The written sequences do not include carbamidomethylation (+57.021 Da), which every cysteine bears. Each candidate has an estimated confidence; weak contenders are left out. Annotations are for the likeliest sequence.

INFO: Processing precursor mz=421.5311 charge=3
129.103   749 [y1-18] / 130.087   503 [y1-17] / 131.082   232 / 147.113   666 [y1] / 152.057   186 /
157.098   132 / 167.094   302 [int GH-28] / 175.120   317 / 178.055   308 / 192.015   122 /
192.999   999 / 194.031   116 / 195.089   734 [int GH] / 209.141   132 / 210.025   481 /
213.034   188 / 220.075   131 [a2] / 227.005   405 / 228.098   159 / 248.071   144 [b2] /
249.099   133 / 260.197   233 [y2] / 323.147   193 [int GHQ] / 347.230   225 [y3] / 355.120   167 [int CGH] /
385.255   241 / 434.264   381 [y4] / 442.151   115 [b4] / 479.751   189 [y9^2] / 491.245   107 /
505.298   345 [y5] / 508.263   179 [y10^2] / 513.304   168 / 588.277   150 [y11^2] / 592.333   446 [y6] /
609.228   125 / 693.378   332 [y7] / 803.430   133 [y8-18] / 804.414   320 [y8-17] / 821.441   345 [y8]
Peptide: SCGHQTSASSLK (prob. 99%)
Monoisotopic mass: 1261.5721 Da; Intensity explained: 61%; Bond coverage: 11 of 11; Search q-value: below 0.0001; Protein: Ras-related GTP-binding protein C (RRAGC, Q9HB90); Location: 376-387; Taxon: Homo sapiens; Measured neutral mass: 1261.571 Da; Residues the ladder does not order: none

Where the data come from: Sample organism: Homo sapiens. Recorded for this sample: material: subcutaneous abdominal adipose tissue; clinical group: morbid obesity; time: baseline (at surgery). The digesting enzyme was trypsin. MS/MS on Q Exactive HF, fragmentation by HCD.